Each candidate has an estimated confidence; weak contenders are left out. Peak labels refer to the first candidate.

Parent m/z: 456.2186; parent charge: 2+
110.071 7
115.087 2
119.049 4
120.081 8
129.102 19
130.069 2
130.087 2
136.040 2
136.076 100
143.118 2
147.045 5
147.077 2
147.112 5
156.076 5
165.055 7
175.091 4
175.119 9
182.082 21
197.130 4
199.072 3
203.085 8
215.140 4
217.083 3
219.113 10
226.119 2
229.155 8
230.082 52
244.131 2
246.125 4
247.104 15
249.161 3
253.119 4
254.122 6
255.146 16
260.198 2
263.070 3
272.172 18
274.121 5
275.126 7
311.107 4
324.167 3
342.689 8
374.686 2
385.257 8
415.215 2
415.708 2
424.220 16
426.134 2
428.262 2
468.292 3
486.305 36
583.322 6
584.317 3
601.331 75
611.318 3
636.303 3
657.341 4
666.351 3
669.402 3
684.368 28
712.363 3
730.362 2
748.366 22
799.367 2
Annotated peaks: 175.119: y1, 272.172: y2, 385.257: y3, 486.305: y4, 601.331: y5, 748.366: y6, 374.686: y6^2, 311.107: b2, 426.134: b3, 255.146: y2-NH3, 468.292: y4-H2O, 583.322: y5-H2O, 684.368: y6-CH4SO, 730.362: y6-H2O, 342.689: y6-CH4SO^2, 424.220: p-CH4SO^2, 197.130: TL-H2O internal, 199.072: DT-H2O internal, 215.140: TL internal, 217.083: DT internal, 263.070: M[Oxidation]D internal, 136.076: imm. Y
Shortlist:
* YM[Oxidation]DTLPR [0.99]
Modifications: oxidation on M2
Error: +0.9 ppm
Cleavages seen: 6 of 6
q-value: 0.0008
From protein: Zgc:85777 (zgc:85777, Q6NWF0)
Residues: 425-431
Species: Danio rerio
Neutral mass: 910.423 Da
Order not shown by the fragments: none

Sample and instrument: The sample was taken from Danio rerio. Conditions of this sample: material: gut; genotype: wild type. The peptides come from proteins digested with trypsin. The mass spectrometer used was Orbitrap Exploris 480, with HCD as the fragmentation method.